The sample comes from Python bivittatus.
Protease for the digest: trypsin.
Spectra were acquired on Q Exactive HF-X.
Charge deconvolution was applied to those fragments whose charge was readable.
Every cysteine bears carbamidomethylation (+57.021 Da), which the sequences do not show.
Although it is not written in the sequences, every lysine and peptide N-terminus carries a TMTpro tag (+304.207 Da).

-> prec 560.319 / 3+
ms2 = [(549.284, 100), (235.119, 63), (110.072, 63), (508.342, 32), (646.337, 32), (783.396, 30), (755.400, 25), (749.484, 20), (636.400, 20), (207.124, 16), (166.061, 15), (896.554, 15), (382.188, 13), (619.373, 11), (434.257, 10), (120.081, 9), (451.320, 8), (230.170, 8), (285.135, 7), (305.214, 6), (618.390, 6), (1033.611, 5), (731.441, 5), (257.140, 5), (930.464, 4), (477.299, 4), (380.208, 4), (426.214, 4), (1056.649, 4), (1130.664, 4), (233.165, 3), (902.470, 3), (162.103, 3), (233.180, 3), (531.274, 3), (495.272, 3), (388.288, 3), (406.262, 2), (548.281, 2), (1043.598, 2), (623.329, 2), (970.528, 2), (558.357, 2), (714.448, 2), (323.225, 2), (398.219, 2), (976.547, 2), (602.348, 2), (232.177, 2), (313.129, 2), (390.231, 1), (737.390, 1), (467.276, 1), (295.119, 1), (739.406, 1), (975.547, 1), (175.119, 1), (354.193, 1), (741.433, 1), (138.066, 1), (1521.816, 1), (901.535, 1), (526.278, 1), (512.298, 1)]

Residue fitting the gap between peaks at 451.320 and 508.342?
Observed 57.022, residue mass 57.021, matched to glycine (G).

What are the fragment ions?
451.32: y(1), 508.34: y(2), 636.40: y(3), 749.48: y(4), 896.55: y(5), 1033.61: y(6), 1130.66: y(7), 434.26: b(1), 549.28: b(2), 646.34: b(3), 783.40: b(4), 930.46: b(5), 618.39: y(3)-H2O, 619.37: y(3)-NH3, 531.27: b(2)-H2O, 406.26: a(1), 755.40: a(4), 902.47: a(5), 207.12: int PH-CO, 235.12: int PH, 257.14: int HF-CO, 285.14: int HF, 382.19: int PHF, 398.22: int HFL, 495.27: int PHFL, 526.28: int HFLQ, 623.33: int PHFLQ, 110.07: H immonium, 120.08: F immonium, 305.21: cleaved tag

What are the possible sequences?
1. EDPHFLQGK, probability 99%

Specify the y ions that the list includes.
y1, y2, y3, y4, y5, y6 and y7.

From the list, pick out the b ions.
b1, b2, b3, b4 and b5.